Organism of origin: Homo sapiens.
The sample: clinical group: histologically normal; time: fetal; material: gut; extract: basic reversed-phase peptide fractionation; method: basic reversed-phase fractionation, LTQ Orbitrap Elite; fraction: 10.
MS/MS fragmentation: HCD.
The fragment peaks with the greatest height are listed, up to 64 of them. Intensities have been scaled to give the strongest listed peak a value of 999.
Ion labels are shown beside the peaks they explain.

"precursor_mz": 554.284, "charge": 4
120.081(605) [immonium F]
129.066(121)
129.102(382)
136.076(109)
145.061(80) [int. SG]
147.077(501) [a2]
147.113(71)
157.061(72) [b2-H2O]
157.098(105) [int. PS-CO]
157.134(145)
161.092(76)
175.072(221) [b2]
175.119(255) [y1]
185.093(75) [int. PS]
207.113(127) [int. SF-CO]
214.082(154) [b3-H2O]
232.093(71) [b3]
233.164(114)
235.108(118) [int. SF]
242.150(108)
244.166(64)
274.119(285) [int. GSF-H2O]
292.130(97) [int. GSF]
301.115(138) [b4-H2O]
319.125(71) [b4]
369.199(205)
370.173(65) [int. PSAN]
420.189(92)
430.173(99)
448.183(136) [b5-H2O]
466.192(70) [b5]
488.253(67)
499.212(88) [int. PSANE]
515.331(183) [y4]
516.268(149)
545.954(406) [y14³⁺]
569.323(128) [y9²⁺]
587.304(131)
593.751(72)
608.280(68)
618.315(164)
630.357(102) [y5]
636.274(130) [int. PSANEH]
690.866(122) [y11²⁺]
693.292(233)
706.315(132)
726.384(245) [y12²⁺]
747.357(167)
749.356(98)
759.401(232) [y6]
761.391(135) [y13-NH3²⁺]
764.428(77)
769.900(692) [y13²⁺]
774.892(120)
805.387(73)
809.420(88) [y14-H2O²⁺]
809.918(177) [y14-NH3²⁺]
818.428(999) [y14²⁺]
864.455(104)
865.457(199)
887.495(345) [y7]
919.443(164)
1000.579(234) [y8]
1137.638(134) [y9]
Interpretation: SSGSFLPSANEHLKEDLNLR
Confidence: 0.99
Modified residues: none
Share of listed intensity explained: 68%
Cleavages seen: 15 of 19
Neutral mass: 2213.107 Da
Order not shown by the fragments: N10-E11, L17-L19